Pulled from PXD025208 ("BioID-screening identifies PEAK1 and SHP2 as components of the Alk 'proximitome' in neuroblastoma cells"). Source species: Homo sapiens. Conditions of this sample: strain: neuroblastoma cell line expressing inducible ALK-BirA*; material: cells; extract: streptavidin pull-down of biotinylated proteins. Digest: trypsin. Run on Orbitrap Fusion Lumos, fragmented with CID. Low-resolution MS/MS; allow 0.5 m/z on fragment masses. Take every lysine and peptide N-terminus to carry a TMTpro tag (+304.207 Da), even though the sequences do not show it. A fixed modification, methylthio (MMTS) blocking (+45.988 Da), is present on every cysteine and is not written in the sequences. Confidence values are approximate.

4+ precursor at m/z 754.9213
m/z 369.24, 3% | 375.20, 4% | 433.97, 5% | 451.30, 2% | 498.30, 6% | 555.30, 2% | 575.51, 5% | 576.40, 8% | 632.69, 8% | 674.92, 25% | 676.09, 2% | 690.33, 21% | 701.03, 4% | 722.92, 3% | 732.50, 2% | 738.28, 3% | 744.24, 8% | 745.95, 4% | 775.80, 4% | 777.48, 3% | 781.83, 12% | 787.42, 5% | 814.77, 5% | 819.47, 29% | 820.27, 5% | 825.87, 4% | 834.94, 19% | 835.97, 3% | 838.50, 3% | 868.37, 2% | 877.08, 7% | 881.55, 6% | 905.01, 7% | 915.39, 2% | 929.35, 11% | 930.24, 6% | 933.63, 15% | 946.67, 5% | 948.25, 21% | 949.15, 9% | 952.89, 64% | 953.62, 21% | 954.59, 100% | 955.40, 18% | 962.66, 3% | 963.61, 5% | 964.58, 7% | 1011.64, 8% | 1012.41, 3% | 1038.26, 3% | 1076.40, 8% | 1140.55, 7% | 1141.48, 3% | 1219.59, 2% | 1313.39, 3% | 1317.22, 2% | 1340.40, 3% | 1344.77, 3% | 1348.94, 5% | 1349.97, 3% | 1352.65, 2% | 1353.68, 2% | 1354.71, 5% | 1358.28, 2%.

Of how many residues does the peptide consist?
19 residues long.

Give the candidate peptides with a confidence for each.
KEEGVIDSSDKEIVAEAER
Posterior probability: 99%
Other contenders: none close

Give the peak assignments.
375.20 is y3 | 787.42 is y7 | 732.50 is y10(2+) | 819.47 is y12(2+) | 877.08 is y13(2+) | 933.63 is y14(2+) | 1011.64 is y16(2+) | 1140.55 is y18(2+) | 576.40 is b5(2+) | 690.33 is b7(2+) | 777.48 is b9(2+) | 834.94 is b10(2+) | 744.24 is b12(3+) | 781.83 is b13(3+) | 948.25 is b18(3+) | 674.92 is y9(2+) or y16(3+)

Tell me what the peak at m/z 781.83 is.
Identity of m/z 781.83: b13(3+) - the first 13 residues (KEEGVIDSSDKEI), charge 3+.

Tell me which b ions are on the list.
b5, b7, b9, b10, b12, b13 and b18.